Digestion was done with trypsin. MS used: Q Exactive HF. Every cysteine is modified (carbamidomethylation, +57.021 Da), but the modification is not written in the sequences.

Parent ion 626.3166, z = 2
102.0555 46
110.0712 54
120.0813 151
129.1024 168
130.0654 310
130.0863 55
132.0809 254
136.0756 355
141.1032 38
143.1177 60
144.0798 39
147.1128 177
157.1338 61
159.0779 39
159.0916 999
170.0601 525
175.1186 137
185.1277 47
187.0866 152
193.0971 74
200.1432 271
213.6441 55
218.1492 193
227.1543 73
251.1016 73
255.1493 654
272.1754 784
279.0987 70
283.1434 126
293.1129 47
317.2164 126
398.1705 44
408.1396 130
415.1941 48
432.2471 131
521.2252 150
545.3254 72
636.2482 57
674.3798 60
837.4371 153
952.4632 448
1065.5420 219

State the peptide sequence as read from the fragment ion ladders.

The neutral mass calculated from the precursor m/z 626.3166 and charge 2+ is 1250.619 Da.

y ions in order from the C-terminus, measured from water plus a proton (19.018):
y1 147.1128: +128.0950 = K
y2 218.1492: +71.0364 = A
y3 317.2164: +99.0672 = V
y4 432.2471: +115.0307 = D
y5 545.3254: +113.0783 = L/I
y6 674.3798: +129.0544 = E
y7 837.4371: +163.0573 = Y
y8 952.4632: +115.0261 = D
y9 1065.5420: +113.0788 = L/I
Delta mass, final y ion to intact peptide (MH+): 186.08 = W

WLDYELDVAK, calculated mass 1250.618 Da, is the peptide that was matched. Note that the steps do not separate L from I.

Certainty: very strong, 99%
Peak labels: E immonium 102.0555 | y(1)-H2O 129.1024 | y(1)-NH3 130.0863 | Y immonium 136.0756 | y(1) 147.1128 | W immonium 159.0916 | y(2) 218.1492 | internal-DY-CO 251.1016 | a(2) 272.1754 | internal-DY 279.0987 | internal-YE 293.1129 | y(3) 317.2164 | internal-DYE 408.1396 | b(3) 415.1941 | y(4) 432.2471 | internal-LDYE 521.2252 | y(5) 545.3254 | y(6) 674.3798 | y(7) 837.4371 | y(8) 952.4632 | y(9) 1065.5420